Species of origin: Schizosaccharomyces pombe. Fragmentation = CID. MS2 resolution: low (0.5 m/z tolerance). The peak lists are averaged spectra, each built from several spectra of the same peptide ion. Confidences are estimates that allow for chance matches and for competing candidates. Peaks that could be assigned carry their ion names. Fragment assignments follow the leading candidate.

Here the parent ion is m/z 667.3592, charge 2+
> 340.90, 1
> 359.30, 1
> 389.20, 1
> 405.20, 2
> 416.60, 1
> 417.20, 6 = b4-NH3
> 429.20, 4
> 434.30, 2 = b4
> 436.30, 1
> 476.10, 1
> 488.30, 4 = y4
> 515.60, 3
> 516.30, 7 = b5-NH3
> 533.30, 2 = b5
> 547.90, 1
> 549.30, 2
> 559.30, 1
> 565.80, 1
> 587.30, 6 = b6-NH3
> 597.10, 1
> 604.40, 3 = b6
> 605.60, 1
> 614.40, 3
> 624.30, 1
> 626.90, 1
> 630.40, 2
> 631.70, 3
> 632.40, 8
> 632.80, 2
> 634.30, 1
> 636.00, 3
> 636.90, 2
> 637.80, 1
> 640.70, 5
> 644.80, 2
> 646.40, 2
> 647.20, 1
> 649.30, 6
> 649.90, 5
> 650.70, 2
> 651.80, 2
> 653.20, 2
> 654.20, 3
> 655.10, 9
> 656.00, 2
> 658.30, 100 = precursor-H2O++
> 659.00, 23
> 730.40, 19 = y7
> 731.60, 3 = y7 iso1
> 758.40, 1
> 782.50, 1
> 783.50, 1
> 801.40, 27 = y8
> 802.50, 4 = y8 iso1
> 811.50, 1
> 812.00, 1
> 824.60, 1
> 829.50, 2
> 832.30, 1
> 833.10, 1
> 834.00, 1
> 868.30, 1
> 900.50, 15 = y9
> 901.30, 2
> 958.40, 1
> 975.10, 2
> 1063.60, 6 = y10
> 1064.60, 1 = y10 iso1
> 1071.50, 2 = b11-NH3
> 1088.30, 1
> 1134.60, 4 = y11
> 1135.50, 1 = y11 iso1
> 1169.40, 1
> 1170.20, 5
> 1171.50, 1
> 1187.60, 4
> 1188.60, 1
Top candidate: QAAYVAGNAELVK
Match probability: 0.99
Alternatives: n/a
Mods: none
Molecular formula: C59H96N16O19
Monoisotopic mass: 1332.7038 Da
Taxon: Schizosaccharomyces pombe
Residues whose order the peaks leave open: Q1-A2, G7-A9, E10-K13